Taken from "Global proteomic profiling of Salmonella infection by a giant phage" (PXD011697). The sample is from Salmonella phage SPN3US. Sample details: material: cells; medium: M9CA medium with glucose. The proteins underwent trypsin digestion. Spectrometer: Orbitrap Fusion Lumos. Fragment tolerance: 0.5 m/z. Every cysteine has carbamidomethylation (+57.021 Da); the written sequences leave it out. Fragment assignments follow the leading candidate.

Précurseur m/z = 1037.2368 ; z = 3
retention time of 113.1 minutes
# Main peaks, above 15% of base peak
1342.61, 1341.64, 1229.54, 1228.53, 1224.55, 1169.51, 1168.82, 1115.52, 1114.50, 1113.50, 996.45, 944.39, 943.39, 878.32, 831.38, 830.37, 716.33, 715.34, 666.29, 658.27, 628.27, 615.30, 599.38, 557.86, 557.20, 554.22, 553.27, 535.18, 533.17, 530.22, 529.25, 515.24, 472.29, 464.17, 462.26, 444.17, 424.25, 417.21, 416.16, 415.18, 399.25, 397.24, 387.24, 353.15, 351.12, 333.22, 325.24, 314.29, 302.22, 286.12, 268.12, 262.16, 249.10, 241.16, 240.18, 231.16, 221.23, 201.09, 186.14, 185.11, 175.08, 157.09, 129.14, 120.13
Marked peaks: y1 +R = 175.08; y3 +LK = 416.16; y4 +N = 530.22; y5 +Q = 658.27; y6 +G = 715.34; y7 +D = 830.37; y8 +L = 943.39; y10 +GL = 1113.50; y10 2+ = 557.20; y11 +N[+0.9840] = 1228.53; y12 +L = 1341.64; y15 3+ +TEV = 557.86; y22 2+ = 1168.82; b2 +IA = 185.11; b3 +T = 286.12; b13 2+ = 599.38; y3-NH3 = 399.25; b3-H2O = 268.12; b4-H2O = 415.18; b6-H2O = 529.25; b7-H2O = 628.27; b11-NH3 = 996.45; a2 = 157.09; immonium F = 120.13; y6 isotope = 716.33; y7 isotope = 831.38; y12 isotope = 1342.61
Hits: {"IATFGGVQPAALAELTEVLN[+0.9840]GLLDGQNLKR": "35%"}
Measured neutral mass: 3108.689 Da